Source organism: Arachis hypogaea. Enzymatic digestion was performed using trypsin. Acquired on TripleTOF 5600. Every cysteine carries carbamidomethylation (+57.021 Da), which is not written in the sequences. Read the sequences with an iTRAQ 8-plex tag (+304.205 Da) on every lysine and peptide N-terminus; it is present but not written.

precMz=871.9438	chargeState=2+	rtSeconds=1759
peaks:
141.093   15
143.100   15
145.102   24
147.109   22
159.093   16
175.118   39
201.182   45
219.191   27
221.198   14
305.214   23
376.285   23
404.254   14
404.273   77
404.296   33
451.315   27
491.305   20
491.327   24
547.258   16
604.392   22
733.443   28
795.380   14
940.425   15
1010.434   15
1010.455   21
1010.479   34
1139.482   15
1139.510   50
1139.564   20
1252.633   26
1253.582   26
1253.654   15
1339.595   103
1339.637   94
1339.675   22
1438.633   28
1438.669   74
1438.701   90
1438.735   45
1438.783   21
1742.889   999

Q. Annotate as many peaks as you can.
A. [(159.093, "W immonium"), (175.118, "y1"), (305.214, "cleaved tag"), (376.285, "a1"), (404.273, "b1"), (491.305, "b2"), (547.258, "y4"), (604.392, "b3"), (733.443, "b4"), (795.380, "y6"), (1010.479, "y9"), (1139.510, "y10"), (1253.654, "b10"), (1339.637, "y12"), (1742.889, "p")]

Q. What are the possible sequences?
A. VSIEAGSTFGWER (firm)